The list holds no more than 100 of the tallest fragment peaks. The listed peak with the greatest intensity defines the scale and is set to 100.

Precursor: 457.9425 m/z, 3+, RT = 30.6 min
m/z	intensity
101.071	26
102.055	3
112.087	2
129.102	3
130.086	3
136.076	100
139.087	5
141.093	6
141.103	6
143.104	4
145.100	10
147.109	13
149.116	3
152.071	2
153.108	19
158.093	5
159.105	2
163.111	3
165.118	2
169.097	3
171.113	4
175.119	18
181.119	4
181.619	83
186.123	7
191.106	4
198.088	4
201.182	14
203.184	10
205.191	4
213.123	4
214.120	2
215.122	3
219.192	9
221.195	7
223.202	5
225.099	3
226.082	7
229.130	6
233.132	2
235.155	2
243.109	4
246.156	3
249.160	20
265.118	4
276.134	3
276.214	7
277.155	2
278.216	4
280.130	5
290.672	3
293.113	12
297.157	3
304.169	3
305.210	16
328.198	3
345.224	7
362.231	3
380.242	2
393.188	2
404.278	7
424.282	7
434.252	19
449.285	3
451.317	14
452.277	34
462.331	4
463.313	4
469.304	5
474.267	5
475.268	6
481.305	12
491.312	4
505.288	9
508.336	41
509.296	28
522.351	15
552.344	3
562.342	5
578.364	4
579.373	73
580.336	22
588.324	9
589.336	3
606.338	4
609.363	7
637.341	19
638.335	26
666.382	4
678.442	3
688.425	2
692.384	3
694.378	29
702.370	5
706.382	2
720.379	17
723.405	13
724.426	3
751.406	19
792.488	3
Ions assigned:
451.317	y1
508.336	y2
678.442	y4
792.488	y5
452.277	b1
580.336	b2
694.378	b3
751.406	b4
491.312	y2-NH3
246.156	y2-NH3++
424.282	a1
552.344	a2
666.382	a3
723.405	a4
101.071	Q immonium
305.210	intact tag
ID: (itraq8)-FQNGIGK(itraq8)
Probability: 99%
PTMs: an iTRAQ 8-plex tag on the N-terminus and an iTRAQ 8-plex tag on K7
Elemental formula: C48[13C]14H102N16[15N]2O16
Bonds covered: 6 of 6
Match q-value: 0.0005
Neutral mass: 1370.806 Da
Order not fixed by the main ion series: none

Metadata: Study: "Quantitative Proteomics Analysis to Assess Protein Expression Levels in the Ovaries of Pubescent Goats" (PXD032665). Sample origin: Capra hircus. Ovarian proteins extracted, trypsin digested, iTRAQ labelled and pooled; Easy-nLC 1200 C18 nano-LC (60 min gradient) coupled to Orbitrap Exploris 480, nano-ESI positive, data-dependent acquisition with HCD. Sample conditions: strain: Anhui white goat; material: ovary; itraq mix: prepubertal and pubertal ovaries. The proteins underwent trypsin digestion.